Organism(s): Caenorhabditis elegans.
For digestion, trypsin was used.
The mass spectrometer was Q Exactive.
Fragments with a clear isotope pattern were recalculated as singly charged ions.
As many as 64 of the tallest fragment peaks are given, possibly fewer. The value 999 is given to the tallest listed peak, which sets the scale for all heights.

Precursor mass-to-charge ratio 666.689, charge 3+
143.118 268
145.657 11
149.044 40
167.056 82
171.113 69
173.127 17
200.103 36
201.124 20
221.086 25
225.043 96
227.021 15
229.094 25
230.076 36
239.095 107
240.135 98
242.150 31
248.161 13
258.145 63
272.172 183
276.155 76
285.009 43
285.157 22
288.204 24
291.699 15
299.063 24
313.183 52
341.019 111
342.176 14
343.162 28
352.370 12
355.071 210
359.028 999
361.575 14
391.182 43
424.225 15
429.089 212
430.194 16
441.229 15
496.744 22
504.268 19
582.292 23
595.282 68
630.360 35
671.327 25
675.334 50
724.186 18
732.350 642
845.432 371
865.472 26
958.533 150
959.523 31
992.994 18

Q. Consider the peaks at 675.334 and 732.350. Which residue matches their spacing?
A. The residue mass of glycine (G) is 57.021, which matches the gap of 57.016.

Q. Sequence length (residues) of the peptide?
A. It has 19 residues.

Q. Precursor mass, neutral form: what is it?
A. It is 1997.045 Da, since (m/z − 1.00728) × 3 gives that value.

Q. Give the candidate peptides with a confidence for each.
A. GISLNDLQAQLLGGNLDEK
Est. probability: 99%
Other contenders: none

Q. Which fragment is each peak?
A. y2+ +EK = 276.155, y3+ +D = 391.182, y4+ +L = 504.268, y6+ +GN = 675.334, y7+ +G = 732.350, y8+ +L = 845.432, b2+ +GI = 171.113, b3+ +S = 258.145, b3-H2O+ = 240.135, b6-H2O+ = 582.292, a2+ = 143.118, int IS-CO = 173.127, int QA = 200.103, int IS = 201.124, int GGN = 229.094, int ND = 230.076, int LQ = 242.150, int GNL = 285.157, int LGGN = 342.176, int LND = 343.162, int SLND = 430.194